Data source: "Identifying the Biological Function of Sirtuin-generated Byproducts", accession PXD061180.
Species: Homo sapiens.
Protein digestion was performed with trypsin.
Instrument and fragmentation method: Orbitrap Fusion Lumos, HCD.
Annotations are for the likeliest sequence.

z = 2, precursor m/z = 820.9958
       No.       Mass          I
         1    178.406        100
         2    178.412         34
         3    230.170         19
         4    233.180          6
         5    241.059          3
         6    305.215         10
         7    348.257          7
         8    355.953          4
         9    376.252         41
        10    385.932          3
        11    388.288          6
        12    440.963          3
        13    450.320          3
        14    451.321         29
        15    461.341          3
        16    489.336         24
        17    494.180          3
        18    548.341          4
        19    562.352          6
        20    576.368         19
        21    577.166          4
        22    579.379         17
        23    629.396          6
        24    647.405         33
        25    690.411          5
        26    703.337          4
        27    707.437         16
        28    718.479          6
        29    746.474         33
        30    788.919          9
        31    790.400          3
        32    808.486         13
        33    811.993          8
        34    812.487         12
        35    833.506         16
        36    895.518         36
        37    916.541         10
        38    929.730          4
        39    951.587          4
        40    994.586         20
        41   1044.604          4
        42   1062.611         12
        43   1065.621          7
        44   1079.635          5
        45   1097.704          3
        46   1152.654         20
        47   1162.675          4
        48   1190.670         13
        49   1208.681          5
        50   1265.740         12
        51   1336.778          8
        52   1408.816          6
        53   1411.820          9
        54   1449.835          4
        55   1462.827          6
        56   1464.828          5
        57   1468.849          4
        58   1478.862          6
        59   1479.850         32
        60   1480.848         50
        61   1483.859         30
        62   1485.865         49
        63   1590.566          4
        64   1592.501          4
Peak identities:
y1 +K(+304.21)	451.32
y2 +Q	579.38
y3 +Q	707.44
y4 +T	808.49
y5 +S	895.52
y6 +V	994.59
y7 +A	1065.62
y8 +S	1152.65
y9 +L	1265.74
b1 +(+304.21)-A	376.25
b2 +L	489.34
b3 +S	576.37
b4 +A	647.41
b5 +V	746.47
b6 +S	833.51
b8 +TQ	1062.61
b9 +Q	1190.67
y2-NH3	562.35
y3-NH3	690.41
b4-H2O	629.40
b7-H2O	916.54
b8-H2O	1044.60
a1	348.26
a2	461.34
a5	718.48
a9	1162.68
precursor-H2O++	811.99
precursor-NH3++	812.49
whole tag	305.22
Best hit: (+304.21)-ALSAVSTQQK(+304.21)
Reliability: very strong
Runners-up: none close
Error: +1.0 ppm
Backbone bonds with an ion: 9 of 9
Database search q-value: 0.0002
Order not fixed by the main ion series: none